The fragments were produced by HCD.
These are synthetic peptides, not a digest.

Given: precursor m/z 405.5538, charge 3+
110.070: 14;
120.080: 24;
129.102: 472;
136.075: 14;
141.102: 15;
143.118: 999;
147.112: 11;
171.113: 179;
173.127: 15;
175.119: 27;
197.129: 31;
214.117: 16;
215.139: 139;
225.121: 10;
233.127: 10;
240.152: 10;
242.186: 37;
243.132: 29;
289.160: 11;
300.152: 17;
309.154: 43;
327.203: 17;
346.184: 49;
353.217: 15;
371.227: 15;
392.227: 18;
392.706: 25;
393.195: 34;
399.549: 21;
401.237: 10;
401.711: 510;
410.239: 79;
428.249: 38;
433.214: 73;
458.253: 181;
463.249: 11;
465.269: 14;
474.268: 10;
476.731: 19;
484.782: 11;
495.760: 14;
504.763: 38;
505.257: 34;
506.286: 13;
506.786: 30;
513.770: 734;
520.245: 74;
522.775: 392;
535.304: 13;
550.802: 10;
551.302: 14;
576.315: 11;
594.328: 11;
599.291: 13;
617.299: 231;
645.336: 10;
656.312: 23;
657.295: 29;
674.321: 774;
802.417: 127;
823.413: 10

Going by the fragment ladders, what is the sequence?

The neutral mass is 1213.640 Da for the 3+ precursor at m/z 405.5538.

y series (read from the C-terminus; start 19.018, water plus a proton):
y1 175.119: +156.101 = R
y2 289.160: +114.041 = N
y3 346.184: +57.024 = G
y4 433.214: +87.030 = S
y5 520.245: +87.031 = S
y6 617.299: +97.054 = P
y7 674.321: +57.022 = G
y8 802.417: +128.096 = K
From the end of the y ladder to the whole peptide (MH+): 412.23 = an unresolved gap

Beginning at a proton (1.007), read the b ions from the N-terminus:
b2 171.113: +170.106 = a gap that may be A + V, or G + L/I (this step gives no order)
b3 300.152: +129.039 = E

b 300.152 plus y 802.417 differs from the neutral mass plus two protons by 113.09 = L/I

The steps fix <170.106>ELKGPSSGNR, where a mass stands for residues that they leave open. Any L could be I.

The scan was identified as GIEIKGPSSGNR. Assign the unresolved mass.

Gap 170.106 -> GI (170.106)
Total: 1213.641 Da calculated, 1213.640 Da from the precursor.

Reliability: almost certain, 99%
Ion assignments: 143.118 is a2; 171.113 is b2; 175.119 is y1; 215.139 is internal IE-CO; 225.121 is internal IE-H2O; 242.186 is internal IK; 243.132 is internal IE; 289.160 is y2; 300.152 is b3; 309.154 is y6 2+; 346.184 is y3; 353.217 is internal EIK-H2O; 371.227 is internal EIK; 392.706 is y8-H2O 2+; 393.195 is y8-NH3 2+; 399.549 is prec-H2O 3+; 401.711 is y8 2+; 428.249 is internal EIKG; 433.214 is y4; 458.253 is y9 2+; 513.770 is y10-H2O 2+; 520.245 is y5; 522.775 is y10 2+; 599.291 is y6-H2O; 617.299 is y6; 656.312 is y7-H2O; 657.295 is y7-NH3; 674.321 is y7; 802.417 is y8